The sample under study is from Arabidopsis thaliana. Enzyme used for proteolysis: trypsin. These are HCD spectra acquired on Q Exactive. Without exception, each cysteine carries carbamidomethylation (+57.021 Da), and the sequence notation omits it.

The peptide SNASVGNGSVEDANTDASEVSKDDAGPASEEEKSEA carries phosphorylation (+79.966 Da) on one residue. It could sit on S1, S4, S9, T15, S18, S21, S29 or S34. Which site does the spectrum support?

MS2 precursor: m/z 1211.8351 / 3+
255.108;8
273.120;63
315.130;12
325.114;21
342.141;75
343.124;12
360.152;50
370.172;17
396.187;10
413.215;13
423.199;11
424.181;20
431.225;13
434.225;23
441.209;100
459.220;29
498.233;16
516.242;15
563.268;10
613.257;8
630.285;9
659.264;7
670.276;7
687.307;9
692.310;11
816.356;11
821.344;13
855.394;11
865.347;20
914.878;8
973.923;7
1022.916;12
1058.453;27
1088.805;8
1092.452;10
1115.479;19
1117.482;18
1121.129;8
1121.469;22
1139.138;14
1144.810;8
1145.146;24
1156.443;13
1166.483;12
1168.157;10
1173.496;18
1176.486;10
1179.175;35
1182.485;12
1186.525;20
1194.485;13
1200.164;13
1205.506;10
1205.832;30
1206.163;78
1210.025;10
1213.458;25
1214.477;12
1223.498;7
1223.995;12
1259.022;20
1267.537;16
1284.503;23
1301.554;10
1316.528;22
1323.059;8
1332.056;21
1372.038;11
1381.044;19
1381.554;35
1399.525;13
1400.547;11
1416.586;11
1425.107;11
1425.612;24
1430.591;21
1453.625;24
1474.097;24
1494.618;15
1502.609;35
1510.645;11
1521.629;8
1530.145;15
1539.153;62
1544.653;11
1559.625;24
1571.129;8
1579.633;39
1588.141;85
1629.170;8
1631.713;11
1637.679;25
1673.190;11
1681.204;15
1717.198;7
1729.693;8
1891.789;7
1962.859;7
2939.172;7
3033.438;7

The modification is placed on S29, which gives SNASVGNGSVEDANTDASEVSKDDAGPAS(+79.97)EEEKSEA. Placement on S29 fits y4 at 434.225, y6 at 692.310 and y7 at 821.344; placement on S34 does not. The site that agrees with y10 at 1156.443, y11 at 1213.458 and y12 at 1284.503 is S29 and not S21. Putting the modification on S29 matches y16++ at 865.347, y11 at 1213.458 and y12 at 1284.503; putting it on S18 does not.

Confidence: 0.99
Peaks accounted for:
  255.11 b3-H2O
  273.12 b3
  342.14 b4-H2O
  343.12 b4-NH3
  360.15 b4
  431.23 a5
  434.23 y4
  441.21 b5-H2O
  459.22 b5
  498.23 b6-H2O
  516.24 b6
  563.27 y5
  613.26 b7-NH3
  630.29 b7
  670.28 b8-NH3
  687.31 b8
  692.31 y6
  816.36 y16-H3PO4++
  821.34 y7
  855.39 b10-H2O
  865.35 y16++
  914.88 y17++
  973.92 y19-H3PO4++
  1022.92 y19++
  1115.48 y11-H3PO4
  1117.48 b12
  1121.13 y33+++
  1121.47 y33+++ isotope
  1144.81 y34+++
  1145.15 y34+++ isotope
  1156.44 y10
  1166.48 y22++
  1179.18 prec-H3PO4+++
  1186.53 y12-H3PO4
  1205.83 prec-H2O+++
  1206.16 prec-NH3+++
  1210.03 y24-H3PO4++
  1213.46 y11
  1214.48 y23-H2O++
  1223.50 y23++
  1224.00 y23++ isotope
  1259.02 y24++
  1267.54 y25-H3PO4++
  1284.50 y12
  1301.55 y13-H3PO4
  1316.53 y25++
  1332.06 y26-H3PO4++
  1372.04 y26-H2O++
  1381.04 y26++
  1381.55 y26++ isotope
  1399.53 y13
  1416.59 y14-H3PO4
  1425.11 y28-H3PO4++
  1425.61 y28-H3PO4++ isotope
  1430.59 y27++
  1453.63 y29-H3PO4++
  1474.10 y28++
  1502.61 y29++
  1510.65 y30-H3PO4++
  1539.15 y31-H3PO4++
  1559.63 y30++
  1579.63 y31-NH3++
  1588.14 y31++
  1629.17 y32-NH3++
  1631.71 y16-H3PO4
  1637.68 y32++
  1681.20 y33++
  1729.69 y16